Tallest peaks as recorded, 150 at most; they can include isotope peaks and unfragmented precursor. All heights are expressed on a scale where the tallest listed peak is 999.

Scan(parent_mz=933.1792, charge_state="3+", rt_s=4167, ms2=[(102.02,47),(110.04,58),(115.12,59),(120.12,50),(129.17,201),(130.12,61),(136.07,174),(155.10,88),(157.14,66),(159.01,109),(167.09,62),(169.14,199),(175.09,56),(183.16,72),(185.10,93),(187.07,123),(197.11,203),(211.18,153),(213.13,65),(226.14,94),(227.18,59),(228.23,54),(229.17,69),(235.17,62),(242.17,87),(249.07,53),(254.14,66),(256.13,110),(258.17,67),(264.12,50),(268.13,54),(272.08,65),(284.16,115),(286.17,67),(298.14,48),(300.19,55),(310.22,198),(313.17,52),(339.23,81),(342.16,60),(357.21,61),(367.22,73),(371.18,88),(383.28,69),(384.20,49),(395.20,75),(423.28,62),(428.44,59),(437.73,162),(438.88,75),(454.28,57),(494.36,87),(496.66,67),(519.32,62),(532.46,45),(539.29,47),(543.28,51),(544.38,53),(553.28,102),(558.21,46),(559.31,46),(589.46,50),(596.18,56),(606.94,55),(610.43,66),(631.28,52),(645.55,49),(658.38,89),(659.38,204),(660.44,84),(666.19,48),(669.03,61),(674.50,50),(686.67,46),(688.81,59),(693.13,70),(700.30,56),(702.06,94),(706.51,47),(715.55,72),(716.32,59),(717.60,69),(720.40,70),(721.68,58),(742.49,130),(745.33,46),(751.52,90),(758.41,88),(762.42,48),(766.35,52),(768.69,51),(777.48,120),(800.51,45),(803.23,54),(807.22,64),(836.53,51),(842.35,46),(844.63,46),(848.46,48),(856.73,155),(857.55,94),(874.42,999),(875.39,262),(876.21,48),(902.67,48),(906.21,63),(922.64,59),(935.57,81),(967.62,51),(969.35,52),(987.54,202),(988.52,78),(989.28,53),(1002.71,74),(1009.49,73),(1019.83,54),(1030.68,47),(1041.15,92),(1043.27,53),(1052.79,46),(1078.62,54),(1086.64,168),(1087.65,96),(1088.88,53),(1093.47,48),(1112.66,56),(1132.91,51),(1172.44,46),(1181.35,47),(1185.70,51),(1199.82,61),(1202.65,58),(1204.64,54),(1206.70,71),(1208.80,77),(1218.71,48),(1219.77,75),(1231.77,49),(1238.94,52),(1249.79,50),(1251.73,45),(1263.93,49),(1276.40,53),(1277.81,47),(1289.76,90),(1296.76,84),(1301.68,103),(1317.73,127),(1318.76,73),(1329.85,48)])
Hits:
  VPWVC[+57.0215]PRPLVLPSPLVIPGSNSQER (prob. 99%)
Modified residues: carbamidomethylation on C5
Calculated mass: 2796.5109 Da
Error: +1.7 ppm
Backbone bonds with an ion: 13 of 24
Organism: Mus musculus
Observed mass: 2796.516 Da
Fragment ions: immonium W at 159.01; a2 at 169.14; y1 at 175.09; b2 at 197.11; b3 at 383.28; y8²⁺ at 437.73; y9²⁺ at 494.36; y4 at 519.32; b9²⁺ at 553.28; b11²⁺ at 659.38; y6 at 720.40; b13-H2O²⁺ at 742.49; b13²⁺ at 751.52; y7 at 777.48; b15²⁺ at 856.73; y8 at 874.42; y8+i at 875.39; y9 at 987.54; y9+i at 988.52; y10 at 1086.64; b10 at 1204.64; a11 at 1289.76; y12 at 1296.76; y23²⁺ at 1301.68; b11 at 1317.73; b11+i at 1318.76

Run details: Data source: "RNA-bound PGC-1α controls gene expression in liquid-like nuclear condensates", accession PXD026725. The sample under study is from Mus musculus. The sample was digested using trypsin. Fragment m/z values are accurate only to about 0.5.